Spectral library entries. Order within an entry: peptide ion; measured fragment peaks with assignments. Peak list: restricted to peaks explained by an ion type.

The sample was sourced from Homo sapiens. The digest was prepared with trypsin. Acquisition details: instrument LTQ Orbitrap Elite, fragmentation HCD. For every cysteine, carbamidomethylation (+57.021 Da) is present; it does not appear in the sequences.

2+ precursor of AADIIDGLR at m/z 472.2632
143.081 0.40 (b2)
143.117 0.09 (GL-28 internal)
158.092 0.11 (y1-17)
171.112 0.04 (GL internal)
175.119 0.43 (y1)
187.071 0.04 (AD internal)
199.180 0.17 (II-28 internal)
201.123 0.50 (DI-28 internal)
227.177 0.09 (II internal)
229.118 0.12 (DI internal)
258.108 0.69 (b3)
271.176 0.05 (y2-17)
286.139 0.07 (IDG internal)
288.202 0.09 (y2)
300.156 0.07 (ADI internal)
345.224 1.00 (y3)
443.226 0.08 (y4-17)
460.251 0.44 (y4)
573.335 0.93 (y5)
686.419 0.38 (y6)
801.445 0.68 (y7)
872.487 0.07 (y8)
Match confidence: 99%

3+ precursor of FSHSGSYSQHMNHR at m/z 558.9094
120.081 0.41 (imm. F)
136.075 0.44 (imm. Y)
158.092 0.08 (y1-17)
175.118 0.87 (y1)
197.103 0.09 (SH-28 internal)
207.086 0.06 (SH-18 internal)
207.113 0.11 (a2)
225.098 0.48 (SH internal)
235.107 0.08 (b2)
252.108 0.05 (NH internal)
312.176 0.21 (y2)
347.661 0.44 (y5^2)
354.157 0.23 (b3-18)
372.164 0.24 (b3)
403.182 0.07 (y6-17^2)
409.193 0.07 (y3-17)
426.219 0.46 (y3)
455.209 0.09 (y7^2)
480.875 0.31 (y12^3)
536.738 0.06 (y8^2)
540.233 0.18 (y4-17)
557.259 1.00 (y4)
608.765 0.30 (y10^2)
643.273 0.11 (y11-18^2)
643.773 0.21 (y11-17^2)
652.282 0.71 (y11^2)
694.319 0.95 (y5)
711.807 0.07 (y12-18^2)
712.300 0.07 (y12-17^2)
720.803 0.08 (y12^2)
766.310 0.09 (b7)
822.376 0.09 (y6)
835.334 0.09 (b8-18)
909.404 0.26 (y7)
Match confidence: 99%